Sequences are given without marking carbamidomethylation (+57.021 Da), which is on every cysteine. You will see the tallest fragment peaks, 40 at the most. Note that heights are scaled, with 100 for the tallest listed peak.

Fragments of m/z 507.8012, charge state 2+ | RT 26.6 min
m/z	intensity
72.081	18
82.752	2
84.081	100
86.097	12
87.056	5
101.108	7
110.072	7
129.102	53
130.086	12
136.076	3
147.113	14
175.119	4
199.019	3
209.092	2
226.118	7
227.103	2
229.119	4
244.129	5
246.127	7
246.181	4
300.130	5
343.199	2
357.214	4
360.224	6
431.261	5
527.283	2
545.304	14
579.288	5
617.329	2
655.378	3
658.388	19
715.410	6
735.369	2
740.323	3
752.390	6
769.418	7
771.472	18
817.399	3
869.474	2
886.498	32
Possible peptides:
1. KDLLNANVK [99%]
Chemical formula: C44H79N13O14 | Calculated monoisotopic mass: 1013.5869 Da | Explained intensity: 88% | Backbone bonds with an ion: 8 of 8 | Protein: Malate dehydrogenase (G4V7Z7) | Protein positions: 99-107 | Protein's organism: Schistosoma mansoni | Observed mass: 1013.588 Da | Residues whose order the peaks leave open: none
Ions assigned:
72.081	18	imm. V
82.752	2	unknown
84.081	100	imm. K-NH3
86.097	12	imm. L/I
87.056	5	imm. N
101.108	7	a1
110.072	7	unknown
129.102	53	y1-H2O
130.086	12	y1-NH3
136.076	3	unknown
147.113	14	y1
175.119	4	unknown
199.019	3	unknown
209.092	2	unknown
226.118	7	b2-H2O
227.103	2	b2-NH3
229.119	4	internal DL
244.129	5	b2
246.127	7	unknown
246.181	4	y2
300.130	5	internal NAN
343.199	2	y3-NH3
357.214	4	b3
360.224	6	y3
431.261	5	y4
527.283	2	unknown
545.304	14	y5
579.288	5	unknown
617.329	2	unknown
655.378	3	b6
658.388	19	y6
715.410	6	unknown
735.369	2	unknown
740.323	3	unknown
752.390	6	b7-NH3
769.418	7	b7
771.472	18	y7
817.399	3	unknown
869.474	2	y8-NH3
886.498	32	y8

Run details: The analysed material came from Schistosoma mansoni. The protein sample was treated with trypsin for digestion.